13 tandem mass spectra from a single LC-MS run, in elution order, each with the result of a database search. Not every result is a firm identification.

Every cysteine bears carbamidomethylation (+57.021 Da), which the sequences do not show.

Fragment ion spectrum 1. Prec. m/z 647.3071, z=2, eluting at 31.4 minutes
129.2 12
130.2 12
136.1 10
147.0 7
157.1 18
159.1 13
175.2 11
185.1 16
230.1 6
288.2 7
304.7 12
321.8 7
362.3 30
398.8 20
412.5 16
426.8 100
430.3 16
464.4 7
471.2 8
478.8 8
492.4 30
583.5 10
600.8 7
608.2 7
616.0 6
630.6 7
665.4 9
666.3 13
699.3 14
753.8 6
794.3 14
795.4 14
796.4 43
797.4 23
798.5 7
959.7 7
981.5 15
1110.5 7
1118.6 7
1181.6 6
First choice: IAEWETTNSSR
Conf.: fairly high, 90%
Ions assigned: a2+ or y1-H2O+ at 157.1, immonium W at 159.1, y1+ at 175.2, b2+ at 185.1, y6+ at 665.4, y7+ at 794.3

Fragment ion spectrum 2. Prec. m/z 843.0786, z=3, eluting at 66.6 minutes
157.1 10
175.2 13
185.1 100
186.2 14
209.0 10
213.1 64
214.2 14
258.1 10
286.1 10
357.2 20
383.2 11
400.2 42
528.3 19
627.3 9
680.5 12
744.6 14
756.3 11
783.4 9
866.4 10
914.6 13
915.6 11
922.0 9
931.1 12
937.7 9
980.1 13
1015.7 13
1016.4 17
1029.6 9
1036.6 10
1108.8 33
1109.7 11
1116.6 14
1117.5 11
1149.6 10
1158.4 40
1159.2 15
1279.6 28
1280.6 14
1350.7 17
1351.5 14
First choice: IVVGEAVEGWHAYSDASEVQPQR
Conf.: high, 99%
Ions assigned: y1-H2O+ at 157.1, y1+ at 175.2, a2+ at 185.1, b2+ at 213.1, y2-NH3+ at 286.1, y3-NH3+ at 383.2, y3+ at 400.2, y4+ at 528.3, y5+ at 627.3, y13++ at 744.6, y6+ at 756.3, y15++ at 866.4, y8+ at 914.6, y17++ at 980.1, y18++ at 1015.7, y9+ at 1029.6, y20++ at 1108.8, y10+ at 1116.6, y10+ isotope at 1117.5, y21++ at 1158.4, y11+ at 1279.6, y11+ isotope at 1280.6, y12+ at 1350.7, y12+ isotope at 1351.5

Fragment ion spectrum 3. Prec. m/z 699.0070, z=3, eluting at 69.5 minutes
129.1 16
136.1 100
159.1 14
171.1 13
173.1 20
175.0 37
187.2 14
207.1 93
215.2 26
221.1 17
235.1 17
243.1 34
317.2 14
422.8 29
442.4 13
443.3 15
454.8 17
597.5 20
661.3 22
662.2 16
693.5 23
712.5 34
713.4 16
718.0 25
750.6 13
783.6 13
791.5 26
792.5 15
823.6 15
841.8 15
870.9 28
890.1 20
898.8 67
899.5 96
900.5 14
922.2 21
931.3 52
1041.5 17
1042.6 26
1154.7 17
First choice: AYGGTFLQFSDYM[Oxidation]RPAVR
Conf.: fairly high, 90%
Ions assigned: immonium Y at 136.1, y3++ at 173.1, y1+ at 175.0, a2+ at 207.1, b2+ at 235.1, y4+ at 442.4, y7++ at 454.8, b6+ at 597.5, y11++ at 693.5, y13++ at 823.6, y16-H2O++ at 922.2, y16++ at 931.3

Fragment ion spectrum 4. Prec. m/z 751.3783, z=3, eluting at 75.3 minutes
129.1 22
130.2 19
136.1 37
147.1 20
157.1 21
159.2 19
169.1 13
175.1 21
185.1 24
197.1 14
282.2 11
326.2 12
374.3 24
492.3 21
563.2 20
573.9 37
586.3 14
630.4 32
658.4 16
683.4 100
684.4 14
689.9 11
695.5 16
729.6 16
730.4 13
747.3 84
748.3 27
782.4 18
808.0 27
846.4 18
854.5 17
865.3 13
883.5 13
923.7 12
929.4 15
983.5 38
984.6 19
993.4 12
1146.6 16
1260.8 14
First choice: IASAMAHDEGWLAEHM[Oxidation]LILK
Conf.: low, 45%
Other possibilities: IASAM[Oxidation]AHDEGWLAEHMLILK (low, 45%)
Too few site-determining ions to place the modification firmly.
Ions assigned, taking the likeliest candidate: y1-H2O+ at 129.1, y1+ at 147.1, a2+ at 157.1, immonium W at 159.2, b2+ at 185.1, b10++ at 492.3, y14++ at 854.5, b10+ at 983.5, b10+ isotope at 984.6

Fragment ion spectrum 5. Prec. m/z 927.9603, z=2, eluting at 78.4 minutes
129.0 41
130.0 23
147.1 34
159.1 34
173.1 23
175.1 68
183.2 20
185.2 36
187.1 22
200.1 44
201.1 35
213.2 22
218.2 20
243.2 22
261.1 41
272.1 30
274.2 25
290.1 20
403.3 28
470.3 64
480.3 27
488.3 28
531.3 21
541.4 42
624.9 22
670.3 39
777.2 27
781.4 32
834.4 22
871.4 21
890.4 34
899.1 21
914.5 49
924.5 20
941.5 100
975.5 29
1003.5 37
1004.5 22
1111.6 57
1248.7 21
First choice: FGWDTHGLPAELEVQR
Conf.: fairly high, 90%
Ions assigned: immonium W at 159.1, y1+ at 175.1, b2-H2O+ at 187.1, b4-H2O+ at 488.3, y4+ at 531.3, y11++ at 624.9, b14++ at 777.2, b8+ at 914.5, y8-NH3+ at 924.5, y8+ at 941.5, y10+ at 1111.6, y11+ at 1248.7

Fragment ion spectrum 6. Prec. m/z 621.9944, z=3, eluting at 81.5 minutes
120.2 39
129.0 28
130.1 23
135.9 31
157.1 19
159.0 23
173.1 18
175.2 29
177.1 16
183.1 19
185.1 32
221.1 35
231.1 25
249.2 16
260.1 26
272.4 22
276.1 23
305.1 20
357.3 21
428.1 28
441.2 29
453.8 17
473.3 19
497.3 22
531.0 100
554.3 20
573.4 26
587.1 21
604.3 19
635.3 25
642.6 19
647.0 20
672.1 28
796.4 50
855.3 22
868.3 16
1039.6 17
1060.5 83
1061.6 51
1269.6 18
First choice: VGFGAMQLPGPHVFGPPR
Conf.: high, 99%
Ions assigned: immonium F at 120.2, a2+ at 129.0, b2+ at 157.1, y1+ at 175.2, y3++ at 185.1, y2+ at 272.4, a3+ at 276.1, y8++ at 453.8, y10++ at 531.0, y5+ at 573.4, y10+ at 1060.5, y10+ isotope at 1061.6

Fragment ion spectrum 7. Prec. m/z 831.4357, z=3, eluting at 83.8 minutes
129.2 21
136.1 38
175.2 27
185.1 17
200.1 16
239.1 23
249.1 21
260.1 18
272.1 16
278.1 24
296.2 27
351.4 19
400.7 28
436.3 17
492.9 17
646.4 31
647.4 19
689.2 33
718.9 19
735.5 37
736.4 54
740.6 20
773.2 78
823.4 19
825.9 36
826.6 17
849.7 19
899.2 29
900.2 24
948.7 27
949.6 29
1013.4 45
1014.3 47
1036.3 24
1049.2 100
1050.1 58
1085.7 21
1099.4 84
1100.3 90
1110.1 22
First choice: ASHTAEVVLDNVRLPEDMILGGR
Conf.: fairly high, 90%
Ions assigned: y1+ at 175.2, y3-NH3+ at 272.1, b3-H2O+ at 278.1, b3+ at 296.2, y6+ at 646.4, y13++ at 735.5, prec-H2O+++ at 825.9, y15++ at 849.7, y16++ at 899.2, y17++ at 948.7, y18++ at 1013.4, y20++ at 1099.4, y10+ at 1100.3

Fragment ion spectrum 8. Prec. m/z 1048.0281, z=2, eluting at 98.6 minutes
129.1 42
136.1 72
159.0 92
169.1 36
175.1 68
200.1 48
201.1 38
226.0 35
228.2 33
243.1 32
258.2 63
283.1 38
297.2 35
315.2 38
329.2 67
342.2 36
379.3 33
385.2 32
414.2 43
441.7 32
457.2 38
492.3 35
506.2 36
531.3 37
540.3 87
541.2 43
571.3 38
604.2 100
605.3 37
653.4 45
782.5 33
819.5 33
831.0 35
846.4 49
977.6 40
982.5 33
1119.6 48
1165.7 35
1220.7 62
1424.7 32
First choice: EGAAIGTAGFTAAMSVEAITAR
Conf.: fairly high, 90%
Ions assigned: a2+ at 159.0, b2-H2O+ at 169.1, y1+ at 175.1, y2-H2O+ at 228.2, b3+ at 258.2, b4+ at 329.2, a5+ at 414.2, y5+ at 531.3, b8-H2O+ at 653.4, y8+ at 846.4, y9+ at 977.6, y11+ at 1119.6, y12+ at 1220.7, y14+ at 1424.7

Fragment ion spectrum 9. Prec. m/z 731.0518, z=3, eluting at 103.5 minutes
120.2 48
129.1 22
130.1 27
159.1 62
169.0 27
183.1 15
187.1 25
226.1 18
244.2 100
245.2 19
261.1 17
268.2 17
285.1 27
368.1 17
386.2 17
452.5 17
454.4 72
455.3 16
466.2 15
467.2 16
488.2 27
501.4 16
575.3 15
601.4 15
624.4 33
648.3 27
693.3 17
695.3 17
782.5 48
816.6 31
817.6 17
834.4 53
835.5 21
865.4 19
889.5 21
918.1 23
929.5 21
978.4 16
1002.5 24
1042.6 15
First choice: FHTVYWPAFLM[Oxidation]SAGLPLPK
Conf.: high, 99%
Ions assigned: immonium F at 120.2, y1-H2O+ at 129.1, y1-NH3+ at 130.1, immonium W at 159.1, y2-H2O+ at 226.1, y2+ at 244.2, b2+ at 285.1, b3-H2O+ at 368.1, b3+ at 386.2, y4+ at 454.4, y4+ isotope at 455.3, b7++ at 466.2, b4-H2O+ at 467.2, b9++ at 575.3, y6+ at 624.4, b5+ at 648.3, y8+ at 782.5, b6+ at 834.4, b6+ isotope at 835.5, b16++ at 918.1, y9+ at 929.5, b8+ at 1002.5, y10+ at 1042.6

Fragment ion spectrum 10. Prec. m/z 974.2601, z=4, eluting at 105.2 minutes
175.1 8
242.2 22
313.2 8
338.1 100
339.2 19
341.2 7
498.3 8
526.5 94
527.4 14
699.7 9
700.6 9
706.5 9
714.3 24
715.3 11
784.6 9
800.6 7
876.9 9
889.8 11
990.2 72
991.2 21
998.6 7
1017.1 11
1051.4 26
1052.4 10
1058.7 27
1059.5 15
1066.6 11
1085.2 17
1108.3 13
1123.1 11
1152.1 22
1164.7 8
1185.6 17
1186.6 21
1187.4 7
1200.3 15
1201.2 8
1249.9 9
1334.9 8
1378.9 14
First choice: AGLVTSLGFGHVSGLVALVHPEAFIAALDPSEREDYR
Conf.: high, 99%
Ions assigned: y1+ at 175.1, b3+ at 242.2, a4+ at 313.2, y2+ at 338.1, b4+ at 341.2, y8++ at 526.5, y21+++ at 800.6, y15++ at 876.9, y17++ at 990.2, y28+++ at 1017.1, y8+ at 1051.4, y8+ isotope at 1052.4, y18++ at 1058.7, y30+++ at 1085.2, y19++ at 1108.3, y20++ at 1164.7, y33+++ at 1185.6, b35+++ at 1186.6, y21++ at 1200.3, y22++ at 1249.9, y24++ at 1334.9

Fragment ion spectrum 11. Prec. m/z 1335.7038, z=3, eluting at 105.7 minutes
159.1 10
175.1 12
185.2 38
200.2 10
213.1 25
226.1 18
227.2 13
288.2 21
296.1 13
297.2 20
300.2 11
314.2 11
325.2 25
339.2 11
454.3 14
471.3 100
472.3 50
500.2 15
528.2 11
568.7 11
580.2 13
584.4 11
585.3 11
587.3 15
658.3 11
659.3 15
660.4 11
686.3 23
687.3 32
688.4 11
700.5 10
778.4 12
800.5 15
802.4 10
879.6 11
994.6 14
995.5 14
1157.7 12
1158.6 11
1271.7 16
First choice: LVTADWLASNLGRPGLAIVESDEDVLLYDTGHIPGAVK
Conf.: fairly high, 90%
Ions assigned: immonium W at 159.1, a2+ at 185.2, b2+ at 213.1, b3-H2O+ at 296.1, y3-NH3+ at 300.2, b3+ at 314.2, y5-NH3+ at 454.3, y5+ at 471.3, b5+ at 500.2, y6+ at 584.4, b6+ at 686.3, y8+ at 778.4, y9+ at 879.6, y10+ at 994.6, y11+ at 1157.7, y11+ isotope at 1158.6

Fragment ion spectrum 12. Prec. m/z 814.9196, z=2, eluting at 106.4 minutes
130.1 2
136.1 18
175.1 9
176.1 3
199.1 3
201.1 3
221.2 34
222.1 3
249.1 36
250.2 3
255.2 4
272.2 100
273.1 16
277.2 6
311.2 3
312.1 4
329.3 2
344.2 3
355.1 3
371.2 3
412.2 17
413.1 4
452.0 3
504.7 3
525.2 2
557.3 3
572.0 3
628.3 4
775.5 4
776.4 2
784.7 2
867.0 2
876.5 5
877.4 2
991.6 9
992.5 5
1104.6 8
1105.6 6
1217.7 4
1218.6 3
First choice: TFYLLDTFAGLDPR
Conf.: high, 99%
Ions assigned: immonium Y at 136.1, y1+ at 175.1, a2+ at 221.2, b2+ at 249.1, y2-NH3+ at 255.2, y2+ at 272.2, b3+ at 412.2, b3+ isotope at 413.1, b4+ at 525.2, y5+ at 557.3, y6+ at 628.3, y7+ at 775.5, y7+ isotope at 776.4, y8+ at 876.5, y8+ isotope at 877.4, y9+ at 991.6, y9+ isotope at 992.5, y10+ at 1104.6, y10+ isotope at 1105.6, y11+ at 1217.7, y11+ isotope at 1218.6

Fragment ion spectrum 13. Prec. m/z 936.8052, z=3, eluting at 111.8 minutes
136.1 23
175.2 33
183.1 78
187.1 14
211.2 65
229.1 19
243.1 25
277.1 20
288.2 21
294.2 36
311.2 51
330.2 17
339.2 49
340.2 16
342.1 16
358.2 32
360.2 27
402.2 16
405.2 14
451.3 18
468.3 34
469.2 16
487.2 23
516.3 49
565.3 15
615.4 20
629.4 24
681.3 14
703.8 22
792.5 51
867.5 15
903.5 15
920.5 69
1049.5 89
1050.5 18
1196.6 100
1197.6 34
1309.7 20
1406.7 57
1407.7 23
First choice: LDMVTGLYYLTTLVEGATGEYQAATK
Conf.: low, 60%
Other possibilities: other (low, 40%)
Ions assigned: immonium Y at 136.1, b2-H2O+ at 211.2, b2+ at 229.1, b3-H2O+ at 342.1, b3+ at 360.2, y6+ at 681.3, b14++ at 792.5, y8+ at 867.5

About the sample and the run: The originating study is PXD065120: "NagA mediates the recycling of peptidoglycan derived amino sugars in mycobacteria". The biological source of the sample is Mycolicibacterium smegmatis. Enzymatic digestion was performed using trypsin. What were the spectra measured on? Orbitrap Fusion. Low-resolution MS/MS; allow 0.5 m/z on fragment masses.